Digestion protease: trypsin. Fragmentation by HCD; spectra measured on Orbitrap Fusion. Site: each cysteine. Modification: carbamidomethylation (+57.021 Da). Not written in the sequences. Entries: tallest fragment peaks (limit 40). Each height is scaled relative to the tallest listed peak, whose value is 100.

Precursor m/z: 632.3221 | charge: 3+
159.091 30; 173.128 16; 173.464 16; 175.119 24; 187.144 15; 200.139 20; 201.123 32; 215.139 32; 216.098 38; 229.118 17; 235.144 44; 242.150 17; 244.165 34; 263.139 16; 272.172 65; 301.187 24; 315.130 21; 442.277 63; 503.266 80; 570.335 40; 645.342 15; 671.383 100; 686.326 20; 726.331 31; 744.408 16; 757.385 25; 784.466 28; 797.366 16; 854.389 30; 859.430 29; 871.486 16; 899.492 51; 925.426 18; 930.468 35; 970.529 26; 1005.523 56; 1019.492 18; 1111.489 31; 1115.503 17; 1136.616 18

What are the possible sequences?
- NFHNGGVAGAADITQGLPR [confident, 99%]

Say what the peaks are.
175.119: y(1) | 187.144: internal IT-CO | 201.123: internal DI-CO | 215.139: internal IT | 229.118: internal DI | 272.172: y(2) | 315.130: internal GAAD | 442.277: y(4) | 570.335: y(5) | 671.383: y(6) | 726.331: b(7) | 784.466: y(7) | 797.366: b(8) | 854.389: b(9) | 899.492: y(8) | 925.426: b(10) | 970.529: y(9) | 1111.489: b(12)

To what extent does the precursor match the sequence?
The error is 0.0 ppm, given a calculated m/z of 632.3221.

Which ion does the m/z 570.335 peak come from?
m/z 570.335 is y(5): the last 5 residues (QGLPR), charge 1+.

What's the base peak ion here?
The ion y(6) accounts for m/z 671.383: the last 6 residues (TQGLPR), charge 1+.